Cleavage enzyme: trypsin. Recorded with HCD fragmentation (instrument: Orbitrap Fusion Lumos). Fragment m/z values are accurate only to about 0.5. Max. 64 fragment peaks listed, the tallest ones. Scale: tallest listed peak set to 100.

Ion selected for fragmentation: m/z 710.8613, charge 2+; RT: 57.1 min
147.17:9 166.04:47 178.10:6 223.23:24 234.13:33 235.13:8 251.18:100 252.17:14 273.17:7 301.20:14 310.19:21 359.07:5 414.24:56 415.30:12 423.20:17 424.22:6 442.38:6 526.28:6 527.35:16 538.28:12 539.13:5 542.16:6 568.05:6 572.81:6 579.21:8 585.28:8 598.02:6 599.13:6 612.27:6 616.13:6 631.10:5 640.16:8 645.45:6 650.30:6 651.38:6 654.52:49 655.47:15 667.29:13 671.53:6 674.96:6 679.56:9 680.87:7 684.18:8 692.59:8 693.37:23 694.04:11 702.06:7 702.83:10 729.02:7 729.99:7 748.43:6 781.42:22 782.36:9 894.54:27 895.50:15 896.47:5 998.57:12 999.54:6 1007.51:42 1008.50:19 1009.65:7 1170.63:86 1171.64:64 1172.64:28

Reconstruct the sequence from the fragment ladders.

The precursor is at m/z 710.8613, its charge is 2+, and its neutral mass is 1419.708 Da.

Beginning at water plus a proton (19.018), read the y ions from the C-terminus:
y1 147.17: +128.15 = K/Q
y2 310.19: +163.02 = tentatively Y
y3 423.20: +113.01 = L/I
y4 538.28: +115.08 = D
y5 667.29: +129.01 = E
y6 781.42: +114.13 = N
y7 894.54: +113.12 = L/I
y8 1007.51: +112.97 = L/I
y9 1170.63: +163.12 = Y
Taking the last y ion from MH+ leaves 250.09 = a gap that could be C + F, or C + M(+15.99), or H + L/I, or S + Y

Take a proton (1.007) as the start and read the b series from the N-terminus:
b2 251.18: +250.17 = a gap that could be C + F, or C + M(+15.99), or H + L/I, or S + Y
b3 414.24: +163.06 = Y
b4 527.35: +113.11 = L/I
b? 998.57: +471.22 = residues left unassigned
Gap between the last b ion and the whole peptide (MH+, less water): 404.13 = residues left unassigned

These singly charged ions give only part of the sequence: [250.17 Da]YLLNEDL[163.02 Da](K/Q). L is written for L/I.

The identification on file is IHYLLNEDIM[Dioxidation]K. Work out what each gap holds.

The gap of 250.17 is IH, calculated 250.143.
The gap of 163.02 is M[Dioxidation], calculated 163.030.
Total: 1419.707 Da calculated, 1419.708 Da from the precursor.

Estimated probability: 0.90
Ion assignments: b2+ 251.18 | y9+ 1170.63 | y9+ 13C 1171.64 | b3+ 414.24 | y10++ 654.52 | y8+ 1007.51 | y7+ 894.54 | a2+ 223.23 | y6+ 781.42 | y2+ 310.19 | y8+ 13C 1008.50 | y3+ 423.20 | b4+ 527.35 | y7+ 13C 895.50 | y5+ 667.29 | y4+ 538.28 | b3+ 13C 415.30 | b8+ 998.57 | y6+ 13C 782.36 | y1+ 147.17 | precursor-H2O++ 702.06 | b8+ 13C 999.54 | y5-NH3+ 650.30 | y3+ 13C 424.22 | y4+ 13C 539.13